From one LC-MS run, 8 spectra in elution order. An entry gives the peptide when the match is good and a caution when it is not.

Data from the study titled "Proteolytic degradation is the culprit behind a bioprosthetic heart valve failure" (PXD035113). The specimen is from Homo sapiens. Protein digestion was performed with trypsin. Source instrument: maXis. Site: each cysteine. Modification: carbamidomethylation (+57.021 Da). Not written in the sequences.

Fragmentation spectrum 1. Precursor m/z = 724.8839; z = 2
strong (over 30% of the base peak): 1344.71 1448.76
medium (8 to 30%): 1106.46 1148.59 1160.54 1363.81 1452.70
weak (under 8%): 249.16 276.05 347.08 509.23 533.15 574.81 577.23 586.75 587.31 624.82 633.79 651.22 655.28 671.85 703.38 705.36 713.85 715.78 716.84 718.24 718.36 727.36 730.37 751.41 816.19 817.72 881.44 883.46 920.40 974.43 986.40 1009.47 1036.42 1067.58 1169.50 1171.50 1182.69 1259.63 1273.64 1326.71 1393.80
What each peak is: no assignments
Suggested sequence: no confident match

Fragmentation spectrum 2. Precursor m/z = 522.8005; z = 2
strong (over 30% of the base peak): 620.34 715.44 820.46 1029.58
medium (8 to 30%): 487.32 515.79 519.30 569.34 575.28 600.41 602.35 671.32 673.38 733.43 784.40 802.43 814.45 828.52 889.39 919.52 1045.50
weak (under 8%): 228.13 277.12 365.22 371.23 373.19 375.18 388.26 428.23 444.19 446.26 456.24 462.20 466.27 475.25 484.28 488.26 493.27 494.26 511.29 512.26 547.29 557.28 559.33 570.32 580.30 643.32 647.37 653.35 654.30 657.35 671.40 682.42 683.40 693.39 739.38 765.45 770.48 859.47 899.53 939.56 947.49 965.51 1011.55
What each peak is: y3 +QIK = 388.26; y4 +V = 487.32; y5 +L = 600.41; y6 +D = 715.44; y7 +I = 828.52; b6 = 657.35; y3-NH3 = 371.23; y8-H2O = 939.56
Suggested sequence: SEIDLVQIK (prob. 90%)

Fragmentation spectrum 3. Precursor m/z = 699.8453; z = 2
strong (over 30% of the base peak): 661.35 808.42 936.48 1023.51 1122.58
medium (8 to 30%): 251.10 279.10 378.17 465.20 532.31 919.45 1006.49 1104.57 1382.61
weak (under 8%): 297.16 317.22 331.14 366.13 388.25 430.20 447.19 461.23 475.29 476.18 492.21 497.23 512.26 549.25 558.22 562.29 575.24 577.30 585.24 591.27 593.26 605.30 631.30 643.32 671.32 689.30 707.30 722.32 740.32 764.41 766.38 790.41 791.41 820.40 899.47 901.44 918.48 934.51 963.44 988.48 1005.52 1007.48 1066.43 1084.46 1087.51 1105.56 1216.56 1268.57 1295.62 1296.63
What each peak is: y3 +LGK = 317.22; y4 +A = 388.25; y5 +S = 475.29; b2 +DY = 279.10; b3 +V = 378.17; b6-NH3 = 707.30; a2 = 251.10
Suggested sequence: DYVAQFEASALGK (prob. 35%)

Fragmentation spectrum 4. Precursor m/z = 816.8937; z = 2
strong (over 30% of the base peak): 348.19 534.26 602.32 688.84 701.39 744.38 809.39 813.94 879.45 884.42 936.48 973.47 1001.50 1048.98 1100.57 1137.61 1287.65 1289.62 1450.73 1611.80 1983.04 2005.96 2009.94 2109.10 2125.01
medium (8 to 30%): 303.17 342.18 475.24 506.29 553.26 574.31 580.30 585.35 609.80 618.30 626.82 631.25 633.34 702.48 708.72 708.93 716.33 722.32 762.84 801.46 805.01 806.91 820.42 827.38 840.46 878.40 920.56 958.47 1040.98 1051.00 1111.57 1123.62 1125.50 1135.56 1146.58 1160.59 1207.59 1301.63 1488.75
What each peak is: no assignments
Suggested sequence: no confident match

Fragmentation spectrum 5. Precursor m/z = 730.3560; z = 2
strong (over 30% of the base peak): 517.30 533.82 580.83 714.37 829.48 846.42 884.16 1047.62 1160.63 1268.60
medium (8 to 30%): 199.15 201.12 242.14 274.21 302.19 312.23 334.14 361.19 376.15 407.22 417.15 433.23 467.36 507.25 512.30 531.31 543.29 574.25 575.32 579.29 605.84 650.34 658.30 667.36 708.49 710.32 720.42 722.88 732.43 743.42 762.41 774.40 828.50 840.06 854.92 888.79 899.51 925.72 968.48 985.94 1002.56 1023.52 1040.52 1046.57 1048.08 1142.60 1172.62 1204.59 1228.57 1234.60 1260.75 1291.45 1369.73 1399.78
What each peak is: no assignments
Suggested sequence: no reliable match

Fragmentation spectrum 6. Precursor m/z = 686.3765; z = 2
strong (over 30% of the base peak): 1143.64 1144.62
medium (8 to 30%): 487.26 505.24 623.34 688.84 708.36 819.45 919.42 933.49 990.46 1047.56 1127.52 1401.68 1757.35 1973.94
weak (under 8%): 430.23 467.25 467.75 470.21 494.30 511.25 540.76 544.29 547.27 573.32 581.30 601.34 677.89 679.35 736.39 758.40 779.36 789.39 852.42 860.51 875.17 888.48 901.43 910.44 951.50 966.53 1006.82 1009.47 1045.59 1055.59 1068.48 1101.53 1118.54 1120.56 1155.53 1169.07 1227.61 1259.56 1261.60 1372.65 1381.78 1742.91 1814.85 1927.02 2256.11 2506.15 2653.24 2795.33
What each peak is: no assignments
Suggested sequence: unidentified

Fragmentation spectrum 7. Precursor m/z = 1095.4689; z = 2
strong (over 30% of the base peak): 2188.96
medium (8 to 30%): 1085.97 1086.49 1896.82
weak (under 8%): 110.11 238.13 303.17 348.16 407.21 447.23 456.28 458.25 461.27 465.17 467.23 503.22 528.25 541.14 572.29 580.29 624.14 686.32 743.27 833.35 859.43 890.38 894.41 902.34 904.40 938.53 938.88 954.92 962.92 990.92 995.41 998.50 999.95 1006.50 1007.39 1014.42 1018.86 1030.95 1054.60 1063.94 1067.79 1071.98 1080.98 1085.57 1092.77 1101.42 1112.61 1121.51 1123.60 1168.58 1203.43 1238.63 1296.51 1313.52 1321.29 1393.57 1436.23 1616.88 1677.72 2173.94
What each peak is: no assignments
Suggested sequence: unidentified

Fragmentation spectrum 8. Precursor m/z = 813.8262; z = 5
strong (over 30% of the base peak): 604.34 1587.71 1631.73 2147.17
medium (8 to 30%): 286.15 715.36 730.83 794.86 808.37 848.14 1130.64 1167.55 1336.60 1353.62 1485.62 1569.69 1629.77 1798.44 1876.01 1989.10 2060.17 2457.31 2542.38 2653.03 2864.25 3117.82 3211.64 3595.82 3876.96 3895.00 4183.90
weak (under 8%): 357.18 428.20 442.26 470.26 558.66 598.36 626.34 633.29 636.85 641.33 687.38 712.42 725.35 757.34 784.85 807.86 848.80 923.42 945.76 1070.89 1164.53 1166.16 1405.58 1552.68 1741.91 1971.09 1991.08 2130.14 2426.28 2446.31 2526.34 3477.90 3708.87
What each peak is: y5 = 604.34; y12(2+) = 712.42; y14(3+) +LH = 558.66; y16 +SD = 1876.01; y17 +L = 1989.10; y18 +A = 2060.17; y18(3+) = 687.38; y19 +S = 2147.17; y20(2+) +L = 1130.64; y21(2+) +A = 1166.16; y23 +PN = 2542.38; y23(3+) = 848.14; y29(3+) = 1070.89; y33 = 3595.82; y33(2+) = 1798.44; y34 +L = 3708.87; y36 +DA = 3895.00; b4 = 357.18; b5 +L = 470.26; y17-H2O = 1971.09; y19-NH3 = 2130.14; y36-H2O = 3876.96
Suggested sequence: VADALTNAVAHVDDMPNALSALSDLHAHKLRVDPVNFK (prob. 90%)